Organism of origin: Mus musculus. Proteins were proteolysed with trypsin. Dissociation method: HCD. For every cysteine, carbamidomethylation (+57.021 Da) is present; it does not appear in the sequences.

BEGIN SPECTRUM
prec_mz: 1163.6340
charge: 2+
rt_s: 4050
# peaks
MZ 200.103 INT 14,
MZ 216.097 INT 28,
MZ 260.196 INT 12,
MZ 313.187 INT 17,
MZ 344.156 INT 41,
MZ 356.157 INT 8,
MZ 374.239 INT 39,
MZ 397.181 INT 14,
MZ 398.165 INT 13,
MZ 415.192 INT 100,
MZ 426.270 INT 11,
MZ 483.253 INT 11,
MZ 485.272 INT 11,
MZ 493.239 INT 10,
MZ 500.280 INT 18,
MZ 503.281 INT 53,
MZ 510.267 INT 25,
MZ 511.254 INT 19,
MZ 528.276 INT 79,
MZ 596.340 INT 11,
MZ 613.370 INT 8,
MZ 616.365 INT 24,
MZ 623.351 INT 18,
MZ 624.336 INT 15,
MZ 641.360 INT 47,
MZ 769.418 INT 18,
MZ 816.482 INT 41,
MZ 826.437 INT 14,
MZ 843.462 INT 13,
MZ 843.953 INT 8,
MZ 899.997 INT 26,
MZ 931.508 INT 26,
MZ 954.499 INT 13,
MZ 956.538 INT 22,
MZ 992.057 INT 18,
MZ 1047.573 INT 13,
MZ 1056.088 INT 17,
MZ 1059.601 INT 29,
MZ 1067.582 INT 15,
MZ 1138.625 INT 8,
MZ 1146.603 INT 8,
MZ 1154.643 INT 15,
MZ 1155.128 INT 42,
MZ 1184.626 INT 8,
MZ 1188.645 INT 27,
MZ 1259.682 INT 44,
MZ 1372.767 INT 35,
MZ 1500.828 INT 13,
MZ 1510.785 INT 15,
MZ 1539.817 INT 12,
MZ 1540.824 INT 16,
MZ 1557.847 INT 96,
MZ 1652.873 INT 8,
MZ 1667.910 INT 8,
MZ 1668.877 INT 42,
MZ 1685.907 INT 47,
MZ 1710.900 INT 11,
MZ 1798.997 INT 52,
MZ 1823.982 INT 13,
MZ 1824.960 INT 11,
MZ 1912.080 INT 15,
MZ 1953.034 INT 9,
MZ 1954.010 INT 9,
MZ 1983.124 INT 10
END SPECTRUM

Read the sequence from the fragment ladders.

The neutral mass is 2325.253 Da for the 2+ precursor at m/z 1163.6340.

y ladder from the C-terminus, baseline water + proton = 19.018:
y2 260.196: +241.178 = a gap (could be K + L/I, in either order)
y3 374.239: +114.043 = N
y4 503.281: +129.042 = E
y5 616.365: +113.084 = L/I
y7 816.482: +200.117 = a gap (could be L/I + S, or T + V, in either order)
y8 931.508: +115.026 = D
y9 1059.601: +128.093 = K
y10 1188.645: +129.044 = E
y11 1259.682: +71.037 = A
y12 1372.767: +113.085 = L/I
y13 1500.828: +128.061 = Q
y14 1557.847: +57.019 = G
y15 1685.907: +128.060 = Q
y16 1798.997: +113.090 = L/I
y17 1912.080: +113.083 = L/I
y18 1983.124: +71.044 = A
How far from the last y ion to MH+? 343.14 = an unassigned stretch

In the b series, reading runs from the N-terminus and begins at a proton (1.007):
b2 216.097: +215.090 = a gap (could be N + T, or Q + S, in either order)
b3 344.156: +128.059 = Q
b4 415.192: +71.036 = A
b5 528.276: +113.084 = L/I
b6 641.360: +113.084 = L/I
b7 769.418: +128.058 = Q
b8 826.437: +57.019 = G
b9 954.499: +128.062 = Q
b10 1067.582: +113.083 = L/I
b11 1138.625: +71.043 = A
b 1510.785: +372.160 = tentatively W + W
b 1710.900: +200.115 = a gap (could be L/I + S, or T + V, in either order)
b 1823.982: +113.082 = L/I
b 1953.034: +129.052 = E
Step from the final b ion to the whole peptide (MH+ - H2O): 355.22 = an unassigned stretch

Putting the steps together: {215.090}QALLQGQLAEKD{200.115}LEN{241.178}. This is not a full sequence. Any L could be I.

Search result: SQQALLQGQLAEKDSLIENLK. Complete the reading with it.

215.090 Da is SQ, whose residues add up to 215.091.
200.115 Da is SL, whose residues add up to 200.116.
241.178 Da is LK, whose residues add up to 241.179.
Peptide mass: 2325.254 Da (calculated).

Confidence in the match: confident
Ion assignments: 260.20 [y2 +LK], 374.24 [y3 +N], 503.28 [y4 +E], 616.37 [y5 +I], 816.48 [y7 +SL], 931.51 [y8 +D], 1059.60 [y9 +K], 1188.65 [y10 +E], 1259.68 [y11 +A], 1372.77 [y12 +L], 1500.83 [y13 +Q], 1557.85 [y14 +G], 1685.91 [y15 +Q], 843.46 [y15^2], 1799.00 [y16 +L], 900.00 [y16^2], 1912.08 [y17 +L], 956.54 [y17^2], 1983.12 [y18 +A], 992.06 [y18^2], 1056.09 [y19^2 +Q], 216.10 [b2 +SQ], 344.16 [b3 +Q], 415.19 [b4 +A], 528.28 [b5 +L], 641.36 [b6 +L], 769.42 [b7 +Q], 826.44 [b8 +G], 954.50 [b9 +Q], 1067.58 [b10 +L], 1138.63 [b11 +A], 1510.79 [b14 +EKD], 1710.90 [b16 +SL], 1823.98 [b17 +I], 1953.03 [b18 +E], 485.27 [y4-H2O], 1540.82 [y14-NH3], 1668.88 [y15-NH3], 1047.57 [y19-NH3^2], 397.18 [b4-H2O], 398.17 [b4-NH3], 510.27 [b5-H2O], 511.25 [b5-NH3], 623.35 [b6-H2O], 624.34 [b6-NH3], 500.28 [a5], 613.37 [a6], 1155.13 [parent-NH3^2], 200.10 [int. QA], 313.19 [int. QAL], 426.27 [int. QALL]